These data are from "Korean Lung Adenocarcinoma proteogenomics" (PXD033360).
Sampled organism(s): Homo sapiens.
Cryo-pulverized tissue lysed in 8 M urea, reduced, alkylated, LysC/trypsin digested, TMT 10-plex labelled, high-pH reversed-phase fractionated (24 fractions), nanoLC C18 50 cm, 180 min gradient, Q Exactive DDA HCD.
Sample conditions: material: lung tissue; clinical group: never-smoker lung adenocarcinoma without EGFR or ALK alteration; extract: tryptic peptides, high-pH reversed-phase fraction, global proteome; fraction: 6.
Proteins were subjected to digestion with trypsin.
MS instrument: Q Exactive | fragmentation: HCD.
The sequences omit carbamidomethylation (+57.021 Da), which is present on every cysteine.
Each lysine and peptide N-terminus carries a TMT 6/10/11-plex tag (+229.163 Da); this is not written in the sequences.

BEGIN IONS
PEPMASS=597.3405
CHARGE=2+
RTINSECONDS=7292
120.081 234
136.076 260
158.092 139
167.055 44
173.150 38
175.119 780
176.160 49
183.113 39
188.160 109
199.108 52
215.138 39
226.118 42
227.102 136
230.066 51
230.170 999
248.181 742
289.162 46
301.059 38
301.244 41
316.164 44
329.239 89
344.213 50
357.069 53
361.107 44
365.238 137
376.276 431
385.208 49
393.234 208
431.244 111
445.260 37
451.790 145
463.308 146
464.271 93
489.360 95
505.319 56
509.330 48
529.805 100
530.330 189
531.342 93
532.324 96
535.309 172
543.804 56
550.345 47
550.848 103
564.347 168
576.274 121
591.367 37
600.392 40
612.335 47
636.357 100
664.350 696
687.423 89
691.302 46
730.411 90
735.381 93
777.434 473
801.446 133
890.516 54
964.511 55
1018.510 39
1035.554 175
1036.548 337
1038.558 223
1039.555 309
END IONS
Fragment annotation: 230.170 is cleaved tag, 175.119 is y1, 664.350 is b4, 777.434 is b5, 136.076 is immonium Y, 393.234 is b1, 530.330 is y4, 535.309 is b3, 158.092 is y1-NH3, 365.238 is a1, 801.446 is y7, 636.357 is a4, 464.271 is b2, 730.411 is y6, 890.516 is b6, 385.208 is internal-AAEL
Possible identities:
* YAAELIER 0.99
Precursor mass error: +0.8 ppm
Cleavages seen: 7 of 7
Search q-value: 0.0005
Protein match: DDB1- and CUL4-associated factor 1 (DCAF1, Q9Y4B6)
Residues: 808-815
Protein's organism: Homo sapiens
Observed mass: 1192.666 Da
Residues the ladder does not order: none